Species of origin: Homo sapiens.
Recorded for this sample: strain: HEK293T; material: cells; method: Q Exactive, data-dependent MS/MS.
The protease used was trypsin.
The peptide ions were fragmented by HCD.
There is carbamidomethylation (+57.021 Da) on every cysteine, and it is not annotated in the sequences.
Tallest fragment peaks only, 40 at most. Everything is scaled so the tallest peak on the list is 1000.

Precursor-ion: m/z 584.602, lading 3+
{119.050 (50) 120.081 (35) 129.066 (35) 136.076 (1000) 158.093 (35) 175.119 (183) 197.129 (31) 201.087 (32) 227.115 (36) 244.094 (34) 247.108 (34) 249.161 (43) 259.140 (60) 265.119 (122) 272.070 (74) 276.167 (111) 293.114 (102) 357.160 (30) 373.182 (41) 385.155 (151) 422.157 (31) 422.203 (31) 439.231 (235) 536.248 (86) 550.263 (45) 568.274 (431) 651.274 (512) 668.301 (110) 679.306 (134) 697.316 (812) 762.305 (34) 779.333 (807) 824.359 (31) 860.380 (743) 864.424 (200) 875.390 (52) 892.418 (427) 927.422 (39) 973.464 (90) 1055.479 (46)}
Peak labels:
ion	m/z
y1+	175.119
y2+	276.167
y3+	439.231
y4+	568.274
y5+	697.316
y6+	860.380
y7+	973.464
b3+	373.182
b4+	536.248
b5+	651.274
b6+	779.333
b7+	892.418
b8+	1055.479
y1-NH3+	158.093
y2-NH3+	259.140
y3-NH3+	422.203
y4-H2O+	550.263
y5-H2O+	679.306
b2-NH3+	227.115
b6-NH3+	762.305
b7-NH3+	875.390
a7+	864.424
int DQ	244.094
int YT-H2O	247.108
int YT	265.119
int EY	293.114
int YEE	422.157
imm. Y	136.076
Putative peptide: SREYDQLYEEYTR, confident, 99%
Modifications: none
Chemical formula: C76H110N20O28
Calculated mass: 1750.7798 Da
Intensity explained: 91%
From protein: Phosphatidylinositol 3-kinase regulatory subunit beta (PIK3R2, O00459)
Protein positions: 457-469
Taxon: Homo sapiens